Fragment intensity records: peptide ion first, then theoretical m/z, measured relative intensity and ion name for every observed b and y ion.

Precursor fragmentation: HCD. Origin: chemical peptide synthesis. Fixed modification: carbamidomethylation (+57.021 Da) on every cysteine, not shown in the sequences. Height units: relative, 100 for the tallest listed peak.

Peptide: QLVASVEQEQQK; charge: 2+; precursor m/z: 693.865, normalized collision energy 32
[1046.511,100] "y9"
[975.474,87] "y8"
[242.150,84] "b2"
[1145.580,74] "y10"
[789.374,65] "y6"
[341.218,58] "b3"
[888.442,38] "y7"
[660.331,30] "y5"
[532.273,24] "y4"
[403.230,18] "y3"
[147.113,16] "y1"
[275.171,12] "y2"
[412.255,6] "b4"
[1258.664,5] "y11"
[444.725,3] "y7++"
[523.759,3] "y9++"
[488.241,2] "y8++"

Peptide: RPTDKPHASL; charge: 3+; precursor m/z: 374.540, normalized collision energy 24
[495.759,100] "b9++"
[452.243,49] "b8++"
[416.725,48] "b7++"
[470.236,26] "b4"
[132.102,24] "y1"
[219.134,17] "y2"
[524.283,15] "y5"

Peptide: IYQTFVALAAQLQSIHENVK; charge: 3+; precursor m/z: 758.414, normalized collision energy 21
[999.044,100] "y18++"
[935.015,85] "y17++"
[810.957,81] "y15++"
[752.398,72] "b6"
[277.155,59] "b2"
[761.423,57] "y14++"
[884.491,45] "y16++"
[405.213,40] "b3"
[725.904,24] "y13++"
[669.362,20] "y12++"
[1080.576,17] "y19++"
[506.261,16] "b4"
[653.329,15] "b5"
[633.844,11] "y11++"
[936.519,10] "b8"
[626.326,6] "y5"
[823.435,4] "b7"
[489.267,4] "y4"
[826.442,4] "y7"
[954.500,3] "y8"
[598.325,2] "y10++"
[1067.584,2] "y9"
[147.113,2] "y1"
[360.224,1] "y3"
[1266.680,1] "y11"
[739.410,1] "y6"
[1007.556,1] "b9"
[1337.717,1] "y12"
[413.725,1] "y7++"
[1195.643,1] "y10"
[534.296,1] "y9++"
[1064.065,1] "b19++"
[477.754,1] "y8++"
[246.181,1] "y2"
[1521.838,1] "y14"

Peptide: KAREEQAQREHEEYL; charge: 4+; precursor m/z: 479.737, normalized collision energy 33
[541.261,100] "b13+++"
[498.247,60] "b12+++"
[132.102,42] "y1"
[471.244,41] "b8++"
[682.345,28] "b11++"
[811.388,25] "b13++"
[455.232,19] "b11+++"
[295.165,16] "y2"
[595.615,14] "b14+++"
[746.866,12] "b12++"
[613.815,10] "b10++"
[614.326,8] "b5"
[596.615,4] "y14+++"
[407.214,3] "b7++"
[549.294,3] "b9++"
[742.384,2] "b6"
[409.546,2] "b10+++"
[371.696,2] "b6++"
[200.139,1] "b2"